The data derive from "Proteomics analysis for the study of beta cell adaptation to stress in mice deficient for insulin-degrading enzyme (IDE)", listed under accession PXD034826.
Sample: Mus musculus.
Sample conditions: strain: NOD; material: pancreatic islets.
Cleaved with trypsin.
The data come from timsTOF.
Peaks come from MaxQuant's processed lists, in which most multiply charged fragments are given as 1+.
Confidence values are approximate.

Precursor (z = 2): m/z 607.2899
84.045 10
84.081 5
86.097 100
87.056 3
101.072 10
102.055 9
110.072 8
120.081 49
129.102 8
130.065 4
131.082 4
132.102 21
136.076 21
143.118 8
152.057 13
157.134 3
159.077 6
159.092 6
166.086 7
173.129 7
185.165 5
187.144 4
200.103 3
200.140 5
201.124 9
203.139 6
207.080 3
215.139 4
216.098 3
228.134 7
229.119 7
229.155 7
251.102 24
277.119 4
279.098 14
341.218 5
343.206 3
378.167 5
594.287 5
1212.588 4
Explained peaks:
84.05	imm E-H2O
86.10	imm L/I
101.07	imm Q
102.06	imm E
120.08	imm F
131.08	internal AS-CO
132.10	y1
136.08	imm Y
159.08	internal AS
200.10	internal AQ
203.14	y2
251.10	a2
277.12	internal FE
279.10	b2
378.17	b3
Interpretation: DYVAQFEASAL (uncertain, 40%)